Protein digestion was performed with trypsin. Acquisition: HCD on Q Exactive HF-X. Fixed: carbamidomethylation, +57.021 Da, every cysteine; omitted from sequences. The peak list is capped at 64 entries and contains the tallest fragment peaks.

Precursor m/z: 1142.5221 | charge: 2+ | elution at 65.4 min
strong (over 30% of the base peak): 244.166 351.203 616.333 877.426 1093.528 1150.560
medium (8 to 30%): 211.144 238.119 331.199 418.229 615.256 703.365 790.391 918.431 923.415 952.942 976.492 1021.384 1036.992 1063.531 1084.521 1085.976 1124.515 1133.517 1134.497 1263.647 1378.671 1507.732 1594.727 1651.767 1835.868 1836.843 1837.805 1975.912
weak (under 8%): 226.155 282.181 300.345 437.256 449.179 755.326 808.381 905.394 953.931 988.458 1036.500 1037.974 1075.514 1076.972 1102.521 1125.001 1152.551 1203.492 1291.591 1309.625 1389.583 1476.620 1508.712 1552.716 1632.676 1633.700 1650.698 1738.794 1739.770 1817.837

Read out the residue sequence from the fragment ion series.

Charge 2+ and m/z 1142.5221 put the neutral mass of the precursor at 2283.030 Da.

For the y series, read from the C-terminus and start from water plus a proton (19.018):
y2 244.166: +225.148 = tentatively K + P, order unknown
y3 331.199: +87.033 = S
y4 418.229: +87.030 = S
y6 616.333: +198.104 = tentatively P + T, order unknown
y7 703.365: +87.032 = S
y8 790.391: +87.026 = S
y9 877.426: +87.035 = S
y10 976.492: +99.066 = V
y11 1063.531: +87.039 = S
y12 1150.560: +87.029 = S
y13 1263.647: +113.087 = L/I
y14 1378.671: +115.024 = D
y15 1507.732: +129.061 = E
y17 1651.767: +144.035 = tentatively G + S, order unknown
y18 1738.794: +87.027 = S
Beyond the last y ion, up to the whole peptide (MH+): 545.24 = a stretch of undetermined residues

b series, reading in from the N-terminus, initial value a proton (1.007):
b2 211.144: +210.137 = tentatively L/I + P, order unknown
b3 282.181: +71.037 = A
b4 449.179: +166.998 = S(+79.97)
b? 1021.384: +572.205 = a stretch of undetermined residues

Given the precursor mass, the b ion at 449.179 and the y ion at 1738.794 break bonds that are 97.07 apart: P

Reading, N- to C-terminus: {210.137}AS[Phospho]PS{144.035}EDLSSVSSS{198.104}SS{225.148} (unresolved stretches are given as masses). L is written for L/I.

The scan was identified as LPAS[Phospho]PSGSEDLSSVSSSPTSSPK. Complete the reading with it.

- LP: calculated 210.137, observed 210.137
- GS: calculated 144.053, observed 144.035
- PT: calculated 198.100, observed 198.104
- PK: calculated 225.148, observed 225.148
Whole peptide: calculated 2283.016 Da, measured 2283.030.

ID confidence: near certain, 99%
Peak identities:
* 244.166 = y2
* 331.199 = y3
* 418.229 = y4
* 616.333 = y6
* 703.365 = y7
* 790.391 = y8
* 877.426 = y9
* 976.492 = y10
* 1063.531 = y11
* 1150.560 = y12
* 1263.647 = y13
* 1378.671 = y14
* 1507.732 = y15
* 1594.727 = y16
* 1651.767 = y17
* 1738.794 = y18
* 1835.868 = y19
* 918.431 = y19(2+)
* 1085.976 = y22(2+)
* 211.144 = b2
* 282.181 = b3
* 449.179 = b4
* 1021.384 = b10
* 226.155 = y2-H2O
* 1817.837 = y19-H2O
* 952.942 = y20-H3PO4(2+)
* 1975.912 = y21-H3PO4
* 988.458 = y21-H3PO4(2+)
* 1036.992 = y22-H3PO4(2+)
* 1076.972 = y22-H2O(2+)
* 351.203 = b4-H3PO4
* 615.256 = b6-H2O
* 808.381 = b9-H3PO4
* 923.415 = b10-H3PO4
* 1036.500 = b11-H3PO4
* 1203.492 = b12-H2O
* 1309.625 = b14-H3PO4
* 1389.583 = b14-H2O
* 1476.620 = b15-H2O
* 1650.698 = b17-H2O
* 1093.528 = p-H3PO4(2+)
* 1133.517 = p-H2O(2+)